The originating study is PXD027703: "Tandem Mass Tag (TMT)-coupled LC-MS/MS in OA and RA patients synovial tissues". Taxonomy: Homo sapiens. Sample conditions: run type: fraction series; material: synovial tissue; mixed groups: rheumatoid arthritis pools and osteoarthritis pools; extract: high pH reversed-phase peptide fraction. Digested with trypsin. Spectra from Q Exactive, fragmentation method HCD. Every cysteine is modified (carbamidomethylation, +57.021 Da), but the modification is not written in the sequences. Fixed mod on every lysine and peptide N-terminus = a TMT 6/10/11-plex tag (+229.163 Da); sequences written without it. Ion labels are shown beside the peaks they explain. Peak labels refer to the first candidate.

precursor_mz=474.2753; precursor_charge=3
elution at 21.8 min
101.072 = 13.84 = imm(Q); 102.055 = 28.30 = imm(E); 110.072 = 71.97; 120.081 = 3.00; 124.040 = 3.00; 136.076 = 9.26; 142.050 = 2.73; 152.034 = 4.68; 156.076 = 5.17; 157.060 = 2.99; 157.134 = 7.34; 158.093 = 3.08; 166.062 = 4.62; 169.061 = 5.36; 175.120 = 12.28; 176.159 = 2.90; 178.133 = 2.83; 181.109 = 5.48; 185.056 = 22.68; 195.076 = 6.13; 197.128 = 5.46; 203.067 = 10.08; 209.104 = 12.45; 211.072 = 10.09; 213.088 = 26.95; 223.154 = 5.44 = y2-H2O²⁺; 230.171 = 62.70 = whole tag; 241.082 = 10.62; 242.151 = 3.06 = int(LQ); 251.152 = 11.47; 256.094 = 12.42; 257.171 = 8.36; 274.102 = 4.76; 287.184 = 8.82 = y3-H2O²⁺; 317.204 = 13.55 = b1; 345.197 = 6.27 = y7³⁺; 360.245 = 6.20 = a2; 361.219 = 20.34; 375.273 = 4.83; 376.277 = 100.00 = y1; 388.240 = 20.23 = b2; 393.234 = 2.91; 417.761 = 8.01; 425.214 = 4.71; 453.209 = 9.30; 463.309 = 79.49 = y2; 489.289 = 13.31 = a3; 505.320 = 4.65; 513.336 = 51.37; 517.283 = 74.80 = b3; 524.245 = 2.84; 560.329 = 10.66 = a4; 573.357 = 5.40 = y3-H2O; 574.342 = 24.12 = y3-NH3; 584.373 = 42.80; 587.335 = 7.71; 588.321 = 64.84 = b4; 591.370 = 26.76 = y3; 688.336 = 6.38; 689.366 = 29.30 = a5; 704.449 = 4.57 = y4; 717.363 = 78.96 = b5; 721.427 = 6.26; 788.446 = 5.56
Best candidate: SAEAELQSK
ID confidence: 99%
Modified residues: only the fixed ones; Monoisotopic mass: 1419.7975 Da; Bonds covered: 8 of 8; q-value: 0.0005; Order not shown by the fragments: none